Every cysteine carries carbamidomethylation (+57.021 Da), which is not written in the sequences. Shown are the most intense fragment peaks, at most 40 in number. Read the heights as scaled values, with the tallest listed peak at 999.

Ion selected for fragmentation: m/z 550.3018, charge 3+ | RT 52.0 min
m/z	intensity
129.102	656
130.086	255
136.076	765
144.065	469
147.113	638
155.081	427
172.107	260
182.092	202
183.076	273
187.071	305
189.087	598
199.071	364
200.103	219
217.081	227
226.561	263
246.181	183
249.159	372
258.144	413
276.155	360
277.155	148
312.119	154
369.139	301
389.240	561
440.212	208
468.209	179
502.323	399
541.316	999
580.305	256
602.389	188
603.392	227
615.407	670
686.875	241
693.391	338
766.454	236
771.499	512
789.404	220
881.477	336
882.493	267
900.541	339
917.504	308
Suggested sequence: LYLENVKESAVEVR
Confidence: tentative
Close rivals: none found
Measured neutral mass: 1647.884 Da
Identified fragments:
129.102	656	none
130.086	255	none
136.076	765	imm(Y)
144.065	469	none
147.113	638	none
155.081	427	none
172.107	260	none
182.092	202	none
183.076	273	none
187.071	305	none
189.087	598	none
199.071	364	none
200.103	219	none
217.081	227	none
226.561	263	none
246.181	183	none
249.159	372	a2+
258.144	413	none
276.155	360	none
277.155	148	b2+
312.119	154	none
369.139	301	none
389.240	561	none
440.212	208	none
468.209	179	none
502.323	399	none
541.316	999	none
580.305	256	none
602.389	188	none
603.392	227	none
615.407	670	none
686.875	241	y12++
693.391	338	none
766.454	236	none
771.499	512	none
789.404	220	y7+
881.477	336	none
882.493	267	none
900.541	339	none
917.504	308	y8+

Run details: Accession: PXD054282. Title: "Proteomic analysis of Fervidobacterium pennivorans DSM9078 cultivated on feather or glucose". Sample source (organism): Fervidobacterium pennivorans DSM 9078. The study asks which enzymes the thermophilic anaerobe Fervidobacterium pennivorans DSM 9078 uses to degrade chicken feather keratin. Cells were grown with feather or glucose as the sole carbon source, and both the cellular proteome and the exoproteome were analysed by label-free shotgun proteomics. Recorded for this sample: strain: DSM 9078; genome: CP003260. Digestion was done with trypsin. The mass spectrometer used for acquisition was Orbitrap Exploris 480.